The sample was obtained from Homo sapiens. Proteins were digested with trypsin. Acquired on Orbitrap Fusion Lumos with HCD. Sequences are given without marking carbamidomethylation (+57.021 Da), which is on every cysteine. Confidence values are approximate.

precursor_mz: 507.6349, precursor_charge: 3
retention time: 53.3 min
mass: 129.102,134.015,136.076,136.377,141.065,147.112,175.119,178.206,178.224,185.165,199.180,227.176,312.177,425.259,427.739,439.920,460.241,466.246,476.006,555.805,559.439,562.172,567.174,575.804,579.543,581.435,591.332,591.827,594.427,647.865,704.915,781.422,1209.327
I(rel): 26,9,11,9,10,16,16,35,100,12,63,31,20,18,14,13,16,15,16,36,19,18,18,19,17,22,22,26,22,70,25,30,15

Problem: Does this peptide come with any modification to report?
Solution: Yes, the peptide bears a diglycine remnant of ubiquitin on K6.

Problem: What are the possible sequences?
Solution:
1. LLLASK(gg)EQVLHR (confident, 99%)

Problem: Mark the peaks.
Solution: 175.119 (y1 +R), 312.177 (y2 +H), 425.259 (y3 +L), 781.422 (y6 +EQV), 555.805 (y8++ +SK(gg)), 591.332 (y9++ +A), 647.865 (y10++ +L), 227.176 (b2 +LL), 199.180 (a2)

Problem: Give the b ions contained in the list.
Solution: b2.

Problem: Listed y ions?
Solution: y1, y2, y3, y6, y8, y9 and y10.